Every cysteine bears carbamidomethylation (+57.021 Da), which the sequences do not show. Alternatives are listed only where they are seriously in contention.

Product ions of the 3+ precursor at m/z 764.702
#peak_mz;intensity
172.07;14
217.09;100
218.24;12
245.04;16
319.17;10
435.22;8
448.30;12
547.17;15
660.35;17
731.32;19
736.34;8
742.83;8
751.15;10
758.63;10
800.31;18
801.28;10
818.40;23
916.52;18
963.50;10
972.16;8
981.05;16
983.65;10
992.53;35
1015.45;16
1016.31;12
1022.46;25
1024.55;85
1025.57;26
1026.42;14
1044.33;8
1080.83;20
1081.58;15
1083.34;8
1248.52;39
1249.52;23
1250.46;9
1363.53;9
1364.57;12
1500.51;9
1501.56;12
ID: MLSEM[Oxidation]AIHDPEGFSALVETAK - high, 99%
Calculated monoisotopic mass: 2291.0814 Da; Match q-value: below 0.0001; Protein: Large ribosomal subunit protein bL20 (rplT, D6GPX6); Position in protein: 94-114; Neutral mass: 2291.084 Da
Assigned peaks: a(2) = 217.09, b(2) = 245.04, y(3) = 319.17, y(4) = 448.30, y(5) = 547.17, y(6) = 660.35, y(7) = 731.32, y(14)++ = 751.15, precursor-H2O+++ = 758.63, y(8)-H2O = 800.31, y(8)-H2O 13C = 801.28, y(8) = 818.40, y(17)++ = 916.52, y(18)-H2O++ = 972.16, y(18)++ = 981.05, y(19)-H2O++ = 1015.45, y(10) = 1022.46, y(19)++ = 1024.55, b(9) = 1044.33, y(20)++ = 1080.83, y(12) = 1248.52, y(12) 13C = 1249.52, y(13) = 1363.53, y(14) = 1500.51

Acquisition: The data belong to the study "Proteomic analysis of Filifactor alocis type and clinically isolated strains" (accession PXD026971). Species: Filifactor alocis. Experimental condition: material: cells; medium: fastidious anaerobe agar; time: 3 days; extract: tryptic digest (PreOmics iST). The peptides result from digestion with trypsin. Acquisition: HCD on Orbitrap Fusion. Fragment m/z values are accurate only to about 0.5.